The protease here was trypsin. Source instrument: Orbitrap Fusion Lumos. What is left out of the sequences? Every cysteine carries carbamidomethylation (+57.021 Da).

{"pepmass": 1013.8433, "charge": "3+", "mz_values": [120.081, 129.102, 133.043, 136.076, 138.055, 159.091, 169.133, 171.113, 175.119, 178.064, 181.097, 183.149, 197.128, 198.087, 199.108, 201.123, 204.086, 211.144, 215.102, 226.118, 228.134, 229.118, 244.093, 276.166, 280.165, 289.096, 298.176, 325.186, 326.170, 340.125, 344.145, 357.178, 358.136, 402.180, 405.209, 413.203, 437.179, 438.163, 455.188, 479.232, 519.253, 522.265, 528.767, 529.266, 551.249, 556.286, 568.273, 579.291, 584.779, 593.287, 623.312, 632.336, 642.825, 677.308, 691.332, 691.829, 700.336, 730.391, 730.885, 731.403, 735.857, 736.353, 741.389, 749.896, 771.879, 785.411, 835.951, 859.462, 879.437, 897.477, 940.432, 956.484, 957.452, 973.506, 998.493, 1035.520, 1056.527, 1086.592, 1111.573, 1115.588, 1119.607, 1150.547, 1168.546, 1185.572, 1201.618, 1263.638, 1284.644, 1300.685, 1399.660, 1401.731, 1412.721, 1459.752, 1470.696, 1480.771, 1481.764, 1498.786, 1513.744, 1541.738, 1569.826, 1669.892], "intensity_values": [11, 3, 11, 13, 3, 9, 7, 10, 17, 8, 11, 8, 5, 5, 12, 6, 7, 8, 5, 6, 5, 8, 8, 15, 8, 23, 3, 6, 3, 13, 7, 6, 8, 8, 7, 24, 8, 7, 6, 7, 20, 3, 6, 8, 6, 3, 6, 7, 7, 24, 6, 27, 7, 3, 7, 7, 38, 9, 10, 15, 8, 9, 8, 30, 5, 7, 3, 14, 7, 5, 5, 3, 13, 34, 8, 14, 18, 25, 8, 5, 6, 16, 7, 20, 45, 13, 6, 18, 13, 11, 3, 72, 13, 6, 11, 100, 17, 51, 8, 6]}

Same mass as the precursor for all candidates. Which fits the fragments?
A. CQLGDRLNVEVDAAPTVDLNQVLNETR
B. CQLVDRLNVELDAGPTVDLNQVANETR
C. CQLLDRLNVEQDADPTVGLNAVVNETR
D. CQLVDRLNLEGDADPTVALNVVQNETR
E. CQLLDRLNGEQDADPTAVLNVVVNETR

Answer: A, CQLGDRLNVEVDAAPTVDLNQVLNETR.

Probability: 0.99
Assigned peaks: y_1 at 175.119; y_2 at 276.166; y_3 at 405.209; y_4 at 519.253; y_5 at 632.336; y_6 at 731.403; y_7 at 859.462; y_8 at 973.506; y_9 at 1086.592; y_10 at 1201.618; y_11 at 1300.685; y_12 at 1401.731; y_13 at 1498.786; y_13(2+) at 749.896; y_14 at 1569.826; y_14(2+) at 785.411; b_2 at 289.096; b_3 at 402.180; b_8 at 957.452; b_8(2+) at 479.232; b_9 at 1056.527; b_9(2+) at 528.767; b_10 at 1185.572; b_10(2+) at 593.287; b_11 at 1284.644; b_11(2+) at 642.825; b_12 at 1399.660; b_12(2+) at 700.336; b_13 at 1470.696; b_13(2+) at 735.857; b_14 at 1541.738; y_8-17 at 956.484; y_13-18 at 1480.771; y_13-17 at 1481.764; y_13-17(2+) at 741.389; b_7-18(2+) at 413.203; b_8-17 at 940.432; b_10-17 at 1168.546; b_10-17(2+) at 584.779; b_12-18(2+) at 691.332; b_12-17(2+) at 691.829; a_1 at 133.043; a_14 at 1513.744; internal LG at 171.113; internal PT-18 at 181.097; internal PT at 199.108; internal TV at 201.123; internal VD at 215.102; internal LN at 228.134; internal VE at 229.118; internal NE at 244.093; internal PTV-18 at 280.165; internal PTV at 298.176; internal EVD at 344.145; internal LNE at 357.178; b_9(2+) iso1 at 529.266; b_13(2+) iso1 at 736.353